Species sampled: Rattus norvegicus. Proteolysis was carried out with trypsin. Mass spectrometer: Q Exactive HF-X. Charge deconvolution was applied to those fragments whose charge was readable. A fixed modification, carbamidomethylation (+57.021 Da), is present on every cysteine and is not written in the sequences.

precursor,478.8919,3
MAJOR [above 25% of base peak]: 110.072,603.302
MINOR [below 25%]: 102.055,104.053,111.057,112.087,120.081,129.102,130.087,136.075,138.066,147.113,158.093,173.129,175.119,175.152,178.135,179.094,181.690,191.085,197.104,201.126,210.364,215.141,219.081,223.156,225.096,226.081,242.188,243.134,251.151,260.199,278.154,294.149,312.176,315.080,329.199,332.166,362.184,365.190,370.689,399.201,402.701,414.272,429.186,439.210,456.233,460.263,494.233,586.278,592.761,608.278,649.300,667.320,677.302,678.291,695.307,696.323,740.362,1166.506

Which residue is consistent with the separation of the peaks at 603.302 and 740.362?
Spacing 137.060 -> histidine (H), residue mass 137.059.

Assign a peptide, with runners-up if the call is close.
#1 HLENNSHFGSHR: 99%

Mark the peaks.
y1+	175.119
y2+	312.176
y4+	456.233
y5+	603.302
y6+	740.362
y6++	370.689
y10++	592.761
y11++	649.300
b2+	251.151
b4+	494.233
b5+	608.278
b6+	695.307
y1-NH3+	158.093
y4-NH3+	439.210
y5-NH3+	586.278
y10-H2O+	1166.506
b3-H2O+	362.184
b6-H2O+	677.302
b6-NH3+	678.291
a2+	223.156
a6+	667.320
internal LE-CO	215.141
internal LE	243.134
internal SHFG	429.186
imm E	102.055
imm H	110.072
imm R-NH3	112.087
imm F	120.081

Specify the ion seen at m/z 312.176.
The m/z 312.176 peak is y2+, meaning the last 2 residues (HR), charge 1+.

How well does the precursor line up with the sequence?
The calculated value is m/z 478.8922, and the resulting error is -0.7 ppm.

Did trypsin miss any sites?
No missed sites.